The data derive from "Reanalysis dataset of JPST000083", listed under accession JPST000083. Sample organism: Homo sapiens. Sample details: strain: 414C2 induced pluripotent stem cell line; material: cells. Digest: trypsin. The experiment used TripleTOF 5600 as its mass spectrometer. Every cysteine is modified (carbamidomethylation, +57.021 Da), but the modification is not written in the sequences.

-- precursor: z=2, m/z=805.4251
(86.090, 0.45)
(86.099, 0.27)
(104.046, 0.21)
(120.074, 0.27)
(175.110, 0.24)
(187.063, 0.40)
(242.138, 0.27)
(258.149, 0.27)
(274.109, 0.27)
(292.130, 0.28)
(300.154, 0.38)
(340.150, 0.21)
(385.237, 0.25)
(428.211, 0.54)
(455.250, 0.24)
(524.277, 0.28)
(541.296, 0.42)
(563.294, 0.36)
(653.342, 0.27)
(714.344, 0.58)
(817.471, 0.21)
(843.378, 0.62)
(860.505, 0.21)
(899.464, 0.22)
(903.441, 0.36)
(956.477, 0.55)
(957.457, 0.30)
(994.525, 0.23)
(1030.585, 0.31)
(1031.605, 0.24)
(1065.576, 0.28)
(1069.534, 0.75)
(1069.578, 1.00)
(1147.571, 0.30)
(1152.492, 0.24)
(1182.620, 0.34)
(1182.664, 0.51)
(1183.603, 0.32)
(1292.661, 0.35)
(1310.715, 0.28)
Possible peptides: {"DALQLLIEHSWER": "99%"}
Elemental formula: C72H112N20O22
Theoretical neutral mass: 1608.8260 Da
Precursor mass error: +6.0 ppm
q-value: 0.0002
From protein: Cytochrome P450 26A1 (CYP26A1, O43174)
Species: Homo sapiens
Residues the ladder does not order: D1-L3, H9-R13
Peak identities: 86.099 -> imm. L/I; 300.154 -> b3; 428.211 -> b4; 524.277 -> b5-NH3; 541.296 -> b5; 714.344 -> y5; 843.378 -> y6; 1069.534 -> y8; 1182.620 -> y9; 1292.661 -> y10-H2O